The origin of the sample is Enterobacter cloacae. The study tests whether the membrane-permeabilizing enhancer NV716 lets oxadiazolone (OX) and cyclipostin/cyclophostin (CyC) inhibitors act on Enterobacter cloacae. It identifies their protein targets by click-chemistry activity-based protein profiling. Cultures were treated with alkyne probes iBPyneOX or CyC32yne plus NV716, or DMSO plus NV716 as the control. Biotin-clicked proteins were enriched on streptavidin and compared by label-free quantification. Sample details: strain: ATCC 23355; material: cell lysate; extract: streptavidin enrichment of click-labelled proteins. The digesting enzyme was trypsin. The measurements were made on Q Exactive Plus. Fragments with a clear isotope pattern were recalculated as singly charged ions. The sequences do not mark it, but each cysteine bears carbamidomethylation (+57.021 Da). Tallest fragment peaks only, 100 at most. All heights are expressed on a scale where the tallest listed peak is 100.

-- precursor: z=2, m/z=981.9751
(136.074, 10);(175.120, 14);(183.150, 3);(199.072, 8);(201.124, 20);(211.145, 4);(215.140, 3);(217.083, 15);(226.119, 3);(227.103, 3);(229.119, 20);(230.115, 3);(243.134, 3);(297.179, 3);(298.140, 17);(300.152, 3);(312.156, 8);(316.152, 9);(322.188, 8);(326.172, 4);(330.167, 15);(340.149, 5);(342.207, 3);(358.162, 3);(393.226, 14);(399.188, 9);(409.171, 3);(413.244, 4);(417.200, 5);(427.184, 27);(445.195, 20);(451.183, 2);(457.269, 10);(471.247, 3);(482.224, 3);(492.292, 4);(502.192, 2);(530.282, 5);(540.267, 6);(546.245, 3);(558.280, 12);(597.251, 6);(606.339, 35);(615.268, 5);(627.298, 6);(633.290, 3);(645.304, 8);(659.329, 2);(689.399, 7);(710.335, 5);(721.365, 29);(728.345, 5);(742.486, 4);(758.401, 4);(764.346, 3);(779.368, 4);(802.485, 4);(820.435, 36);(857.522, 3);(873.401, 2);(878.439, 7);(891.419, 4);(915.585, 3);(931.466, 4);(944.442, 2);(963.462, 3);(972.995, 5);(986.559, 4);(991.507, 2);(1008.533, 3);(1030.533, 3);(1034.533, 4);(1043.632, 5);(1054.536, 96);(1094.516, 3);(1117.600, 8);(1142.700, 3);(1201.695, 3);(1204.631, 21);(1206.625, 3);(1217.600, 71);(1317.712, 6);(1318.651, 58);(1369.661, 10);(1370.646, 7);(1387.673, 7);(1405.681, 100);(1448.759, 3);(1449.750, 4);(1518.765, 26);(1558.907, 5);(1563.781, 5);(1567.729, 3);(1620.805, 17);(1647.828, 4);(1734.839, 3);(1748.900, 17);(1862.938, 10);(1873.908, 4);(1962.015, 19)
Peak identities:
175.12	y1
322.19	y2
393.23	y3
492.29	y4
606.34	y5
721.37	y6
820.44	y7
1054.54	y9
1217.60	y10
1318.65	y11
1405.68	y12
1518.77	y13
1734.84	y15
229.12	b2
316.15	b3
445.20	b4
558.28	b5
1387.67	y12-H2O
298.14	b3-H2O
427.18	b4-H2O
540.27	b5-H2O
627.30	b6-H2O
728.35	b7-H2O
891.42	b8-H2O
201.12	a2
417.20	a4
530.28	a5
199.07	int. SE-H2O
215.14	int. EL-CO
217.08	int. SE
243.13	int. EL
312.16	int. LSE-H2O
330.17	int. LSE
136.07	Y immonium
Leading candidate: DLSELSTYAYVDNVAFR, probability 0.99
Mods: none
Calculated mass: 1961.9371 Da
Precursor mass error: -0.7 ppm
Explained intensity: 68%
Backbone bonds with an ion: 14 of 16
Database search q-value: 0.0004
Precursor neutral mass: 1961.936 Da